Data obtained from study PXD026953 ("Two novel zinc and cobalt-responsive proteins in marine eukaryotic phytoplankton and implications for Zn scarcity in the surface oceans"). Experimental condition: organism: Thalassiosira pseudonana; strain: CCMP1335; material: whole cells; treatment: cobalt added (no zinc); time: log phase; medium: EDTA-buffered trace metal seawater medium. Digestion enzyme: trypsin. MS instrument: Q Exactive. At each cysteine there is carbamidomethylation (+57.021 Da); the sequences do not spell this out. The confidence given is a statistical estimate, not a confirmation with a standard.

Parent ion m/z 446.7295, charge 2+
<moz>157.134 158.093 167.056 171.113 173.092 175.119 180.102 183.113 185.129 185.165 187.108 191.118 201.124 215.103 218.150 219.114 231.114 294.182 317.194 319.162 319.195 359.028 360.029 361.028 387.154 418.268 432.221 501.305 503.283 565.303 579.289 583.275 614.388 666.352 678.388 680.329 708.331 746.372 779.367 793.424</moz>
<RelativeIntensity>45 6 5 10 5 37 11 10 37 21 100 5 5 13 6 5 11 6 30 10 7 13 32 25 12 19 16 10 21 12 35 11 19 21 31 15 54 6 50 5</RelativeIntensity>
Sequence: LAEFDAAR
How sure: 99%
Runners-up: none
Modified residues: none; Calculated mass: 891.4450 Da; Precursor error: -0.7 ppm; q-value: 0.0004; Source protein: SAP domain-containing protein (THAPSDRAFT_8015, B8C859); Residues: 30-37; Residues the ladder does not order: none
Explained peaks: 157.134 (a2+), 158.093 (y1-NH3+), 175.119 (y1+), 185.129 (b2+), 317.194 (y3+), 432.221 (y4+), 579.289 (y5+), 708.331 (y6+), 779.367 (y7+)